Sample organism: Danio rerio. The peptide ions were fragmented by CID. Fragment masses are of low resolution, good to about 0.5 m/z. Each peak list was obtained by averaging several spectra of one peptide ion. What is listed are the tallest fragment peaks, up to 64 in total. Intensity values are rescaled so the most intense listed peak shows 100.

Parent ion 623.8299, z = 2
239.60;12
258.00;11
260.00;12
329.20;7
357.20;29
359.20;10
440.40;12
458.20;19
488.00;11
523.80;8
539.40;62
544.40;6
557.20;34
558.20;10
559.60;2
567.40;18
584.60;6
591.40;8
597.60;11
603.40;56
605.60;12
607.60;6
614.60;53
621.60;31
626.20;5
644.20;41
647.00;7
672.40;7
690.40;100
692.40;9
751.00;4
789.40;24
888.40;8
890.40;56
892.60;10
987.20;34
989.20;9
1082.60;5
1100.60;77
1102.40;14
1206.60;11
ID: (+42.01)-ASGVTVSDEVIK 99%
Calculated mass: 1245.6452 Da
Bond coverage: 11 of 11
Order taken from the database: none
Annotated peaks: b3 258.00 | y2 260.00 | a4 329.20 | b4 357.20 | y3 359.20 | b5 458.20 | y4 488.00 | y10++ 523.80 | b6 557.20 | b6 M+1 558.20 | y11++ 567.40 | y5 603.40 | precursor-H2O++ 614.60 | b7-H2O 626.20 | b7 644.20 | y6-H2O 672.40 | y6 690.40 | y7 789.40 | b9 888.40 | y8 890.40 | b10 987.20 | y9 989.20 | b11-H2O 1082.60 | b11 1100.60